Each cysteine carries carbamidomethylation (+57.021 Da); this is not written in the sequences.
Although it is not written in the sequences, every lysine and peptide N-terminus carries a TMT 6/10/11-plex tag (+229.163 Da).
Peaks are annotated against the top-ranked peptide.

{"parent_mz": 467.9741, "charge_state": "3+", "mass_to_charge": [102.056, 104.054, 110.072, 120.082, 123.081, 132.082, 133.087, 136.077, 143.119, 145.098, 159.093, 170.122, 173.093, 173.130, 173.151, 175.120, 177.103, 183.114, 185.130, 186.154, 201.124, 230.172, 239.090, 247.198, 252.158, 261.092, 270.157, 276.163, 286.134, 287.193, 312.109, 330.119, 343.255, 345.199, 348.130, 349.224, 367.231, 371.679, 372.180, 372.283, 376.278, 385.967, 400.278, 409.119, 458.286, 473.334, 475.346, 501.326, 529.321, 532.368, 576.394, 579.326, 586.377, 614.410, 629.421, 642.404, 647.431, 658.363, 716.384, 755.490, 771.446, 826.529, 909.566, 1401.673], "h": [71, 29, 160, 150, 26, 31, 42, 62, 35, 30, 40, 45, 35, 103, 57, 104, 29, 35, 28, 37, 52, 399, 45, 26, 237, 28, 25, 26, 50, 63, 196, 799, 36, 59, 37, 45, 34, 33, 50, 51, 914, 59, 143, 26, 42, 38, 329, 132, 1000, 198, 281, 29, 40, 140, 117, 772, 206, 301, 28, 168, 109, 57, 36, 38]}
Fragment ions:
376.278  y1+
475.346  y2+
576.394  y3+
647.431  y4+
287.193  b1+
400.278  b2+
529.321  b3+
642.404  b4+
755.490  b5+
826.529  b6+
629.421  y4-H2O+
909.566  b7-H2O+
372.283  a2+
501.326  a3+
614.410  a4+
145.098  int(AT-CO)
173.093  int(AT)
173.130  int(TV-CO)
183.114  int(TV-H2O)
185.130  int(LA)
201.124  int(TV)
102.056  imm E
230.172  intact tag
Ranking:
1) GLEILATVK: 99%
Mods: only the fixed ones
Error: -0.3 ppm
Share of listed intensity explained: 60%
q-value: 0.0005

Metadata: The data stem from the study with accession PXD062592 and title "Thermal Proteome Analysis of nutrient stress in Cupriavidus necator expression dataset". The analysed material came from Cupriavidus necator H16. Conditions of this sample: strain: H16; material: cells. The peptides come from proteins digested with trypsin. Measured on Q Exactive. The software merged each recognised isotope cluster into one peak at charge 1.